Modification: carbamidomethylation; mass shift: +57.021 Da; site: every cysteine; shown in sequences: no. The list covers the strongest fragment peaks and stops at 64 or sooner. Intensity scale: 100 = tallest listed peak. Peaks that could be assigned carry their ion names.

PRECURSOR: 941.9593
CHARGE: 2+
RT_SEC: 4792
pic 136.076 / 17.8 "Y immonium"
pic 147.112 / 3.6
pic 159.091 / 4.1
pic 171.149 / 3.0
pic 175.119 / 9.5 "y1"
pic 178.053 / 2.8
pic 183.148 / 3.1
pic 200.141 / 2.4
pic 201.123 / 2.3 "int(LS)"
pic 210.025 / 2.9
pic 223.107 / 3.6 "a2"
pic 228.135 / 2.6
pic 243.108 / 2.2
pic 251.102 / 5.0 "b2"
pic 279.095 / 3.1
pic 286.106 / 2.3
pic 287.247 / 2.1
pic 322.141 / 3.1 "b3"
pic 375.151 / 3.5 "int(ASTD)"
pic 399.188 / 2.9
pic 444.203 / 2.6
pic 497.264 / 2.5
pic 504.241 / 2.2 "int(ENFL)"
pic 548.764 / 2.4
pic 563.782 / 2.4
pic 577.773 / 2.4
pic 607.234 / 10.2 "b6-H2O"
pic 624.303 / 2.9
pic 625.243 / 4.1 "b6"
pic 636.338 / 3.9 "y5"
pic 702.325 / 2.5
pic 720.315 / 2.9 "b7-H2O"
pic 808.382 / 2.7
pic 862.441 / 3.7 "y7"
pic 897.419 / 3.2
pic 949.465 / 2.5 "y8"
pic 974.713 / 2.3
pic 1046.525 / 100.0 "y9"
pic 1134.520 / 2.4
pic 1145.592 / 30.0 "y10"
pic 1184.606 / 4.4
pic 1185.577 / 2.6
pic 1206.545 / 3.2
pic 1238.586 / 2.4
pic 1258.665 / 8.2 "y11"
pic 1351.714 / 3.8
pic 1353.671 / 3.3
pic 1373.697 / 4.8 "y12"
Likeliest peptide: SYASTDIVPSPENFLSR (0.65) or SYASTDLVPSPENFLSR (0.30)

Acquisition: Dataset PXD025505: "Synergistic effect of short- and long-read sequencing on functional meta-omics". Experimental condition: organism: human gut metagenome; material: feces; clinical group: healthy; extract: protein fraction from sequential DNA/RNA/protein extraction, in-gel tryptic digest. The protein sample was treated with trypsin for digestion. MS instrument: Q Exactive HF.